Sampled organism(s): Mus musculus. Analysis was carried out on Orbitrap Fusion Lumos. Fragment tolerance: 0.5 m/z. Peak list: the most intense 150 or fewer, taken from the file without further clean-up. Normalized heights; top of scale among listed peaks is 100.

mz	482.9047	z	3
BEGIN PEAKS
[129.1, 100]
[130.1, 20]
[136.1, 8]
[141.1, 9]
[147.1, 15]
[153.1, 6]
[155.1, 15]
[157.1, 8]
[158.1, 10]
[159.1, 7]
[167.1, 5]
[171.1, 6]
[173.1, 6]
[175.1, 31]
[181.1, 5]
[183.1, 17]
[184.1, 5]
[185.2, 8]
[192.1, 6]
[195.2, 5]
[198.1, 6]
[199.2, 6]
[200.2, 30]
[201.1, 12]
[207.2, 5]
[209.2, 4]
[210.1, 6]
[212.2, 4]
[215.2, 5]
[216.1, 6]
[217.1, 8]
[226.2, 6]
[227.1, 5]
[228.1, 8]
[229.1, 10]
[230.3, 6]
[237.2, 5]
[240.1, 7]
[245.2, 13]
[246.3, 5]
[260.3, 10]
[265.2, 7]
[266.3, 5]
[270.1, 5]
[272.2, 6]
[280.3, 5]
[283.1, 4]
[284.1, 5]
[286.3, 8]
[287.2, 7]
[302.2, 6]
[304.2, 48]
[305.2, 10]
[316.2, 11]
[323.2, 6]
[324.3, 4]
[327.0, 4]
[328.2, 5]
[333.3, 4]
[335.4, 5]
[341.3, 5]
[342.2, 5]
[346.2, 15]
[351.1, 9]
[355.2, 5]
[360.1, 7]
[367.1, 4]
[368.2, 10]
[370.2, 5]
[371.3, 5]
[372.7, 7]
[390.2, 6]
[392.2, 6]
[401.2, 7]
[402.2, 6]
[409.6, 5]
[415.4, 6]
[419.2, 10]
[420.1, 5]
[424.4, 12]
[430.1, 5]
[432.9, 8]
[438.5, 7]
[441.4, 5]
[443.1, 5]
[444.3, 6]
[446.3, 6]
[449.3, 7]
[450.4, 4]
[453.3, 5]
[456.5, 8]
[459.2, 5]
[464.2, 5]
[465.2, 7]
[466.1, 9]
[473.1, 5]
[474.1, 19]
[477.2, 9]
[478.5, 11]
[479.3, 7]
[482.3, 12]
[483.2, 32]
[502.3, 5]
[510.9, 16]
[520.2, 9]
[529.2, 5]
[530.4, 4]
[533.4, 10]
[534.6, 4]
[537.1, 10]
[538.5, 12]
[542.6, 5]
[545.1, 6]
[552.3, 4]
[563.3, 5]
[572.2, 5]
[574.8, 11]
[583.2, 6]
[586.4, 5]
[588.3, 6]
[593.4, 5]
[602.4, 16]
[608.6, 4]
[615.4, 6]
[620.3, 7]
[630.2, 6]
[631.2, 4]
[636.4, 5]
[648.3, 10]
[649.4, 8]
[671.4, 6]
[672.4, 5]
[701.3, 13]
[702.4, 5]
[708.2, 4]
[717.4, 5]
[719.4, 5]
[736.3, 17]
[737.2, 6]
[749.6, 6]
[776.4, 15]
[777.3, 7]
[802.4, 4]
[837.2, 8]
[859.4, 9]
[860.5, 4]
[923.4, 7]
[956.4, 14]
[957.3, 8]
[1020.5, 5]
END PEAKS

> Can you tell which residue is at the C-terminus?
Arginine (R)

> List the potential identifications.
{"NLAKPM[+15.9949]GAQTDER": "very strong, 99%"}

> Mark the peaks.
304.2: y(2), 175.1: y(1), 200.2: a(2), 510.9: y(9)++, 776.4: y(7), 574.8: y(10)++, 419.2: y(3), 158.1: y(1)-NH3, 648.3: y(5), 520.2: y(4), 477.2: precursor-H2O+++, 228.1: b(2), 777.3: y(7) iso1, 923.4: y(8), 671.4: b(6), 719.4: y(6), 1020.5: y(9)

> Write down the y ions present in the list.
y1, y2, y3, y4, y5, y6, y7, y8, y9 and y10.